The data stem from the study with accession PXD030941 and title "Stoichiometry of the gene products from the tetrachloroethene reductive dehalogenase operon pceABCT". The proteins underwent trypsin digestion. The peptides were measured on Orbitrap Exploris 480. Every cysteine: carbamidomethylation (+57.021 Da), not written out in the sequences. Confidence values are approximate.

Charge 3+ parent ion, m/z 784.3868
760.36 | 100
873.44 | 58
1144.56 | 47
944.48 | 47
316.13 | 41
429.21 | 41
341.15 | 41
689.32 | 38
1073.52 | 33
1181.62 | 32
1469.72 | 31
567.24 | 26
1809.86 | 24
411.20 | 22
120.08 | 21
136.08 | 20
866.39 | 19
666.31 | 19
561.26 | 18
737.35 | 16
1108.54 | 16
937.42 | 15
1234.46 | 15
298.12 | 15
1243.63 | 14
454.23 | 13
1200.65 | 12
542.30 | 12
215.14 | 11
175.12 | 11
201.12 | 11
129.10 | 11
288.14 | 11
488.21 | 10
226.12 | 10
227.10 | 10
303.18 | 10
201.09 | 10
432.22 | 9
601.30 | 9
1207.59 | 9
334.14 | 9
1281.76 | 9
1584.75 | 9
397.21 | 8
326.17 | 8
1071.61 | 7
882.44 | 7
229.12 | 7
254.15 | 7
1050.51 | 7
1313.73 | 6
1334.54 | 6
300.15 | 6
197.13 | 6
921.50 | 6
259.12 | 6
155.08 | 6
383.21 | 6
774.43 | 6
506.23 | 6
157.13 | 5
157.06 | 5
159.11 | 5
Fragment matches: 175.12: y1+ +R; 303.18: y2+ +Q; 432.22: y3+ +E; 561.26: y4+ +E; 689.32: y5+ +Q; 760.36: y6+ +A; 873.44: y7+ +I; 944.48: y8+ +A; 1073.52: y9+ +E; 1144.56: y10+ +A; 1243.63: y11+ +V; 1469.72: y13+ +PE; 1584.75: y14+ +D; 1809.86: y16+ +PQ; 316.13: b2+ +EW; 429.21: b3+ +I; 542.30: b4+ +L; 882.44: b7+ +PQD; 1108.54: b9+ +PE; 1207.59: b10+ +V; 298.12: b2-H2O+; 411.20: b3-H2O+; 288.14: a2+; 201.09: internal-AE; 201.12: internal-EV-CO; 226.12: internal-PQ; 227.10: internal-PE; 229.12: internal-EV; 300.15: internal-EVA; 326.17: internal-PEV; 341.15: internal-PQD; 397.21: internal-PEVA; 454.23: internal-LPQD; 567.24: internal-PQDPE; 666.31: internal-PQDPEV
Sequences that fit:
1. EWILPQDPEVAEAIAQEEQR (confidence 99%)
Mods: none
Formula: C103H159N27O36
Monoisotopic mass: 2350.1441 Da
Matched intensity: 72%
Bond coverage: 16 of 19
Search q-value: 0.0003
Precursor neutral mass: 2350.139 Da